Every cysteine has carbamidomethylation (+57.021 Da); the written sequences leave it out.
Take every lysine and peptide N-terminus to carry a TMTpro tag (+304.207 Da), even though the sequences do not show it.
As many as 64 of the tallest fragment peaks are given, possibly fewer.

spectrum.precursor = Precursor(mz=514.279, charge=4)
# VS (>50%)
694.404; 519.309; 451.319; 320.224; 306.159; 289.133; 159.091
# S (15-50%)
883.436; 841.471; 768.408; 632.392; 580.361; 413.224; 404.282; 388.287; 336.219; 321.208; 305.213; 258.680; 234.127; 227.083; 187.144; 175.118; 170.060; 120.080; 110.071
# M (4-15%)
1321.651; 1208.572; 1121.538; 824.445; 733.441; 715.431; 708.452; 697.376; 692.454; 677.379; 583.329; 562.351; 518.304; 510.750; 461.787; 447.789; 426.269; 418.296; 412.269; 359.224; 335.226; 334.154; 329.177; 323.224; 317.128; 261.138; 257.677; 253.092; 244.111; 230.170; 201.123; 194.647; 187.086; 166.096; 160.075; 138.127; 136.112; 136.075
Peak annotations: 110.071 is immonium H, 175.118 is y1, 305.213 is tag ion, 404.282 is b1, 413.224 is y3, 510.750 is y9²⁺, 519.309 is b2, 583.329 is y5, 632.392 is b3, 697.376 is y6, 715.431 is b4-H2O, 733.441 is b4, 768.408 is y7, 883.436 is y8, 1121.538 is y10, 1208.572 is y11, 1321.651 is y12
Peptide matches: {"VDITLSTHDANGLTHR": "99%"}
Modified residues: only the fixed ones
Molecular formula: C81[13C]7H145N25[15N]2O29
Monoisotopic mass: 2053.0877 Da
Bonds covered: 13 of 15
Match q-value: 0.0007
Measured neutral mass: 2053.087 Da
Residues whose order the peaks leave open: G12-L13, T14-H15

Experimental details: The digesting enzyme was trypsin. MS instrument: Orbitrap Exploris 480. Peaks come from MaxQuant's processed lists, in which most multiply charged fragments are given as 1+.